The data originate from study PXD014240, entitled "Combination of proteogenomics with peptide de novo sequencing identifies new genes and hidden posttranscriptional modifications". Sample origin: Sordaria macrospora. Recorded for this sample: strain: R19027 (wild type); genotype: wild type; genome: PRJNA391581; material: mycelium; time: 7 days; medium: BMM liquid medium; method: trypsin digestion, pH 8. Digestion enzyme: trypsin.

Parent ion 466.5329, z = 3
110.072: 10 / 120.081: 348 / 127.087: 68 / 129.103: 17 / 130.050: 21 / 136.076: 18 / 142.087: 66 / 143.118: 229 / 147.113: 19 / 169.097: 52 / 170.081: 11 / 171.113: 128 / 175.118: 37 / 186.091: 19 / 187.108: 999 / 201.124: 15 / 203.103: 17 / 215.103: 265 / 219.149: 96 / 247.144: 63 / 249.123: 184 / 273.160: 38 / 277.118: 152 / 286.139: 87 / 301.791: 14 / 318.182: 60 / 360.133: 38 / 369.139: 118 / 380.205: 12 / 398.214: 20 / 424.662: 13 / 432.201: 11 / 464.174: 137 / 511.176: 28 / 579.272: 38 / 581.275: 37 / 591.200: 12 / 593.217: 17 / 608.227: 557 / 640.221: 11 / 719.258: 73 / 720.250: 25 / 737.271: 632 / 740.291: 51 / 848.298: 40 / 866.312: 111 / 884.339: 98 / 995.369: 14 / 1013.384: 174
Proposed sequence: DVAVFEPGC[+305.0682]R
How sure: high, 85%
Formula: C57H88N16O21S2; Error: +1.2 ppm; Matched intensity: 73%; Cleavages seen: 7 of 9; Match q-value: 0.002; Taxon: Sordaria macrospora; Neutral mass: 1396.577 Da; Order not shown by the fragments: D1-V2, G8-C9
Assigned peaks: immonium F at 120.081, int VA-CO at 143.118, int VA at 171.113, y1 at 175.118, a2 at 187.108, b2 at 215.103, int VF-CO at 219.149, int VF at 247.144, int FE-CO at 249.123, int FE at 277.118, b3 at 286.139, int AVF at 318.182, y4^2 at 369.139, y3 at 640.221, y4-H2O at 719.258, y4-NH3 at 720.250, y4 at 737.271, y5-H2O at 848.298, y5 at 866.312, y6-H2O at 995.369, y6 at 1013.384